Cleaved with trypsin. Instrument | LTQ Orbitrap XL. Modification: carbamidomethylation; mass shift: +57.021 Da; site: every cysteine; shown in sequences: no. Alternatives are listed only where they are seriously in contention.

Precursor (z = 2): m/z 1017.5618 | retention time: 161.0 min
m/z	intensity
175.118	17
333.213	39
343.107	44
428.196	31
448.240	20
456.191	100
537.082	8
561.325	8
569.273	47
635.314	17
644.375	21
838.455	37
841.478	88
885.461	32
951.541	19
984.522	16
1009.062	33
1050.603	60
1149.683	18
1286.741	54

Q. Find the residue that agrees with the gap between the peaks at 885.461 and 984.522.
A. The match is valine (V): gap 99.061, residue mass 99.068.

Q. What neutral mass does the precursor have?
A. M = (m/z − 1.00728) × 2 = 2033.109 Da.

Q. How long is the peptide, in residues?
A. Its length is 19 residues.

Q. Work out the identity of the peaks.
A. y1 175.118; y6 644.375; y8 838.455; y9 951.541; y10 1050.603; y11 1149.683; y12 1286.741; y16++ 841.478; b6 635.314; b8 885.461; b9 984.522; precursor-NH3++ 1009.062

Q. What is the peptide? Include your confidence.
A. (pyro)-QLQPQGIHVVIGHGAELVR (prob. 99%)

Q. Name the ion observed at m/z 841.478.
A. What appears at m/z 841.478 is y16++, namely the last 16 residues (PQGIHVVIGHGAELVR), charge 2+.

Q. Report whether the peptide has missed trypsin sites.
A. Missed sites: 0.

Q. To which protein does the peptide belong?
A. Bifunctional protein GlmU (glmU, Q88BX6), residues 42 to 60.